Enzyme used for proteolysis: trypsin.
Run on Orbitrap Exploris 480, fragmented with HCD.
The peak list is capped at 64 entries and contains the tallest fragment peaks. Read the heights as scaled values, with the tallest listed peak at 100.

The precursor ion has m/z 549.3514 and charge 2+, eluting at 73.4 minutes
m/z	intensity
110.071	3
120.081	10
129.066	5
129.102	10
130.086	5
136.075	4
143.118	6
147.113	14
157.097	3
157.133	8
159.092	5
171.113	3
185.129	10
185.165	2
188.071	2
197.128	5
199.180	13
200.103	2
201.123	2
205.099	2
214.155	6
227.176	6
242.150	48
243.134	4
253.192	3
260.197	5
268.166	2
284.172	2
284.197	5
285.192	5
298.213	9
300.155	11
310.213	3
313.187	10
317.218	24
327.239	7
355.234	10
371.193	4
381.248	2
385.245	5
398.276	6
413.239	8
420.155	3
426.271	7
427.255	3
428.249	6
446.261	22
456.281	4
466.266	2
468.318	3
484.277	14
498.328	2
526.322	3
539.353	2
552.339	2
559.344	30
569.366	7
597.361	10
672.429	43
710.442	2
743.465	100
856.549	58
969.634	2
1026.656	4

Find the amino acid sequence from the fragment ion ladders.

At charge 2+, a precursor m/z of 549.3514 gives a neutral mass of 1096.688 Da.

The y ladder begins at 19.018 (water plus a proton) and is read from the C-terminus:
y1 147.113: +128.095 = K
y2 260.197: +113.084 = L/I
y3 317.218: +57.021 = G
y4 446.261: +129.043 = E
y5 559.344: +113.083 = L/I
y6 672.429: +113.085 = L/I
y7 743.465: +71.036 = A
y8 856.549: +113.084 = L/I
y9 969.634: +113.085 = L/I
y10 1026.656: +57.022 = G
Whole peptide (MH+) minus the last y ion: 71.04 = A

b series read N-terminus first; origin at a proton (1.007):
b? 129.066: +128.059 = a gap that may be Q, or A + G (this step gives no order)
b? 242.150: +113.084 = L/I
b? 355.234: +113.084 = L/I
b? 426.271: +71.037 = A
b? 539.353: +113.082 = L/I

Result: AGIIAILEGIK, 1096.686 Da (calculated). Telling L from I takes more than these masses.

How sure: 99%
Fragment matches: 129.07: b(2), 129.10: y(1)-H2O, 130.09: y(1)-NH3, 143.12: internal-GI-CO, 147.11: y(1), 157.13: internal-IA-CO, 171.11: internal-GI, 185.13: internal-IA, 199.18: internal-II-CO, 214.16: a(3), 227.18: internal-II, 242.15: b(3), 243.13: internal-LE, 260.20: y(2), 284.20: internal-GII, 298.21: internal-IIA, 300.16: internal-LEG, 317.22: y(3), 327.24: a(4), 355.23: b(4), 398.28: a(5), 413.24: internal-ILEG, 426.27: b(5), 427.26: internal-AILE, 428.25: y(4)-H2O, 446.26: y(4), 539.35: b(6), 559.34: y(5), 672.43: y(6), 743.47: y(7), 856.55: y(8), 969.63: y(9), 1026.66: y(10)